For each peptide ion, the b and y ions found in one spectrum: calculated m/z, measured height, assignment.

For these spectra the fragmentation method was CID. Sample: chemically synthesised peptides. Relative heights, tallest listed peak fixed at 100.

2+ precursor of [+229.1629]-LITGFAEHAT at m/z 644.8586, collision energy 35
328.162	3	y(3)
338.158	1	y(6)(2+)
343.254	2	b(1)
456.338	2	b(2)
457.204	1	y(4)
528.241	3	y(5)
549.811	95	b(8)(2+)
557.386	2	b(3)
585.329	100	b(9)(2+)
614.407	16	b(4)
761.476	4	b(5)
832.513	7	b(6)
833.379	5	y(8)
946.463	1	y(9)
961.556	31	b(7)

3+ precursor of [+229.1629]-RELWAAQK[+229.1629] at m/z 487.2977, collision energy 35
258.161	20	b(2)(2+)
314.703	13	b(3)(2+)
376.276	100	y(1)
386.271	20	b(1)
407.742	47	b(4)(2+)
443.261	100	b(5)(2+)
473.290	27	y(6)(2+)
478.779	60	b(6)(2+)
504.334	67	y(2)
542.809	53	b(7)(2+)
575.371	73	y(3)
628.398	7	b(3)
646.409	40	y(4)
814.477	13	b(4)
885.514	13	b(5)
945.572	7	y(6)
956.552	7	b(6)

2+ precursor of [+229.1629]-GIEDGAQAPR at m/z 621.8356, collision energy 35
272.172	4	y(2)
287.192	6	b(1)
343.209	3	y(3)
400.276	6	b(2)
471.267	2	y(4)
529.318	13	b(3)
542.305	2	y(5)
599.326	100	y(6)
644.345	77	b(4)
701.367	6	b(5)
714.353	13	y(7)
772.404	6	b(6)
843.396	9	y(8)
900.462	15	b(7)
956.480	3	y(9)
971.500	23	b(8)
1068.552	4	b(9)

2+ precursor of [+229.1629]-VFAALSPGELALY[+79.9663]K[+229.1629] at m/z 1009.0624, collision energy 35
329.239	10	b(1)
376.276	8	y(1)
476.307	18	b(2)
547.344	31	b(3)
600.317	1	y(8)(2+)
618.381	54	b(4)
619.305	26	y(2)
643.833	1	y(9)(2+)
731.465	66	b(5)
732.389	32	y(3)
803.427	20	y(4)
818.497	87	b(6)
844.947	2	y(13)(2+)
915.550	10	b(7)
916.511	19	y(5)
972.572	4	b(8)
1045.553	2	y(6)
1101.614	28	b(9)
1102.575	57	y(7)
1199.627	100	y(8)
1214.698	11	b(10)
1285.735	10	b(11)
1286.660	34	y(9)
1398.819	9	b(12)
1399.744	20	y(10)
1470.781	13	y(11)
1541.818	8	y(12)
1641.849	5	b(13)
1688.886	8	y(13)

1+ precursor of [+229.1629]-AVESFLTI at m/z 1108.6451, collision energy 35
400.276	23	b(2)
529.318	58	b(3)
616.350	54	b(4)
763.419	96	b(5)
876.503	100	b(6)
977.551	42	b(7)

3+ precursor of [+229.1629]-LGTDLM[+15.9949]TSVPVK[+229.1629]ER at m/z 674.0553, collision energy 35
429.274	50	y(5)(2+)
616.350	75	b(4)
646.366	50	y(9)(2+)
702.908	50	y(10)(2+)
729.434	25	b(5)
839.456	25	y(13)(2+)
857.541	100	y(5)
859.002	50	b(12)(2+)
923.523	75	b(13)(2+)

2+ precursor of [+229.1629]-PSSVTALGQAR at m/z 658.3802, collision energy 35
246.156	5	y(2)
272.664	2	y(5)(2+)
308.182	1	y(6)(2+)
358.706	2	y(7)(2+)
374.215	4	y(3)
408.240	1	y(8)(2+)
414.255	38	b(2)
431.236	26	y(4)
451.756	1	y(9)(2+)
495.272	1	y(10)(2+)
501.287	35	b(3)
544.320	49	y(5)
600.355	54	b(4)
615.357	36	y(6)
701.403	38	b(5)
716.405	65	y(7)
772.440	100	b(6)
815.473	35	y(8)
885.524	94	b(7)
902.505	36	y(9)
942.546	30	b(8)
989.537	30	y(10)
1070.604	40	b(9)
1141.641	49	b(10)

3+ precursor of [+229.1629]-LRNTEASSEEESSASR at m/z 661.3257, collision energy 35
210.614	1	y(4)(2+)
250.181	6	b(2)(2+)
262.151	4	y(2)
307.203	7	b(3)(2+)
318.651	1	y(6)(2+)
333.188	6	y(3)
343.254	10	b(1)
357.727	10	b(4)(2+)
383.172	2	y(7)(2+)
420.220	16	y(4)
422.248	51	b(5)(2+)
447.694	1	y(8)(2+)
457.766	20	b(6)(2+)
491.210	1	y(9)(2+)
499.355	4	b(2)
501.283	30	b(7)(2+)
507.252	71	y(5)
534.726	2	y(10)(2+)
544.799	32	b(8)(2+)
570.244	1	y(11)(2+)
609.320	92	b(9)(2+)
613.398	10	b(3)
634.766	9	y(12)(2+)
636.295	58	y(6)
673.841	78	b(10)(2+)
714.446	2	b(4)
738.362	100	b(11)(2+)
765.337	67	y(7)
781.878	35	b(12)(2+)
820.361	7	y(15)(2+)
825.394	24	b(13)(2+)
843.489	15	b(5)
860.913	22	b(14)(2+)
894.380	30	y(8)
904.429	38	b(15)(2+)
914.526	82	b(6)
981.412	28	y(9)
1001.558	6	b(7)
1068.444	21	y(10)
1088.590	4	b(8)
1139.481	22	y(11)
1217.632	4	b(9)
1268.524	3	y(12)
1346.675	2	b(10)
1369.571	3	y(13)
1475.718	1	b(11)
1483.614	2	y(14)